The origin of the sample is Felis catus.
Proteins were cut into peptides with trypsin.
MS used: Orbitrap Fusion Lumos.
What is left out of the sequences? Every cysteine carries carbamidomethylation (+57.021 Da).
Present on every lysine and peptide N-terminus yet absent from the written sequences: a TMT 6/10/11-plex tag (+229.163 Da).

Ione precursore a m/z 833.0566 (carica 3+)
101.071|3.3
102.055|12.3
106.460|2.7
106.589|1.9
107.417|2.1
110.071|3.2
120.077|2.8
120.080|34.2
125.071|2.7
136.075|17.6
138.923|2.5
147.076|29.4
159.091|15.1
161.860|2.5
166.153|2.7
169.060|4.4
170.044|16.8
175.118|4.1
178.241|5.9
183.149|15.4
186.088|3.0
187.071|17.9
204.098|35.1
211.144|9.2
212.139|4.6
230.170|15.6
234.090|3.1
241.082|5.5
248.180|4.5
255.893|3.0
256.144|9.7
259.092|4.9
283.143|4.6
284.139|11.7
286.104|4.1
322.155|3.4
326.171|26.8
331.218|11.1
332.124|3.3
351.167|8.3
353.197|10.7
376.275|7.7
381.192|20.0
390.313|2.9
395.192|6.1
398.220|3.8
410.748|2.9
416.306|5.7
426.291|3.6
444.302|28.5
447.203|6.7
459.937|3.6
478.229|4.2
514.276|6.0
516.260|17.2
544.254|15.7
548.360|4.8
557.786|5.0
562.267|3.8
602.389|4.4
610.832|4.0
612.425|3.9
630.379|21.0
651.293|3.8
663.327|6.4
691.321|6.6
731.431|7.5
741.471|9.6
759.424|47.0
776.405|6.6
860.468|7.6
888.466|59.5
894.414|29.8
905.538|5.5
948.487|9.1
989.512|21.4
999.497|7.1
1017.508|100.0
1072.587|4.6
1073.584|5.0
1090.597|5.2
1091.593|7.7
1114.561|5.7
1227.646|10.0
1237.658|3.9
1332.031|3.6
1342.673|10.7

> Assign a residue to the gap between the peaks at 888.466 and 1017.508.
The interval measures 129.042 and matches glutamate (E), residue mass 129.043.

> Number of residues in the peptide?
Length: 18 residues.

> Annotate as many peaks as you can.
- immonium Q, 101.071
- immonium E, 102.055
- immonium F, 120.080
- immonium Y, 136.075
- y1, 147.076
- immonium W, 159.091
- int PI-CO, 183.149
- y2-H2O, 186.088
- y2-NH3, 187.071
- y2, 204.098
- int PI, 211.144
- cleaved tag, 230.170
- int EE-H2O, 241.082
- int PW-CO, 256.144
- int EE, 259.092
- int PW, 284.139
- int PID, 326.171
- b1, 331.218
- y3, 351.167
- int PPW, 381.192
- a2, 416.306
- b2-H2O, 426.291
- b2, 444.302
- int PWY, 447.203
- int PPWY, 544.254
- a3, 602.389
- b3, 630.379
- int PWYFG, 651.293
- int PPWYF, 691.321
- a4, 731.431
- b4, 759.424
- a5, 860.468
- b5, 888.466
- y7, 894.414
- a6, 989.512
- b6-H2O, 999.497
- b6, 1017.508
- b7, 1114.561
- b8, 1227.646
- b9, 1342.673

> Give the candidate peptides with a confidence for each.
TIWEEEPIDCTPPWYFGQ (0.99)